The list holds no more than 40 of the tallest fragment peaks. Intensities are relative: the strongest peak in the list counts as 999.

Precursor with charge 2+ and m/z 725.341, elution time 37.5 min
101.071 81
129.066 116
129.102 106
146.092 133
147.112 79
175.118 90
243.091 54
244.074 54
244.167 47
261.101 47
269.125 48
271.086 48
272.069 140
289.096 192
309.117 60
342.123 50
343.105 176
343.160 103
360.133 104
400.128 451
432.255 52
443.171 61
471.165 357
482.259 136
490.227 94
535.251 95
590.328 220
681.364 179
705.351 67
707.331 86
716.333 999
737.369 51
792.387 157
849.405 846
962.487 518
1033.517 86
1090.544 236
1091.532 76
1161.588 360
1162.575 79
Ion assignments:
175.118  y1 +R
432.255  y4 +GSI
590.328  y6 +TG
705.351  y7 +D
792.387  y8 +S
849.405  y9 +G
962.487  y10 +L
1033.517  y11 +A
1090.544  y12 +G
1161.588  y13 +A
289.096  b2 +QC(+57.02)
360.133  b3 +A
271.086  b2-H2O
272.069  b2-NH3
342.123  b3-H2O
343.105  b3-NH3
400.128  b4-NH3
471.165  b5-NH3
101.071  a1
261.101  a2
716.333  p-H2O(2+)
129.066  int. AG
Candidate peptides:
- QC(+57.02)AGALGSDTGGSIR (99%)
PTMs: carbamidomethylation on C2
Calculated monoisotopic mass: 1448.6678 Da
Cleavages seen: 10 of 14
Protein match: Glutamyl-tRNA(Gln) amidotransferase subunit A, chloroplastic/mitochondrial (GATA, A0A176WIP2)
Organism: Marchantia polymorpha
Observed mass: 1448.667 Da
Order not shown by the fragments: Q1-C2, T10-G11, G12-I14

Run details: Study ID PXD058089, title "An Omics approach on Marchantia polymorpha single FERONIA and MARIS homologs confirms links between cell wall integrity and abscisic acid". Sampled organism(s): Marchantia polymorpha. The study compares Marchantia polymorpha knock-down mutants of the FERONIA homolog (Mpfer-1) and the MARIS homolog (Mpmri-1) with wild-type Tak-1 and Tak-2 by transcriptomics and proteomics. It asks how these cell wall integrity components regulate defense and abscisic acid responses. Sample details: run type: fraction series; material: thallus with rhizoids; pooled conditions: Tak-1, Tak-2, Mpfer-1, Mpmri-1; extract: strong cation exchange fractionation; fraction: SCX fraction 5. Proteolytic enzyme: trypsin. Acquisition: HCD on Q Exactive Plus.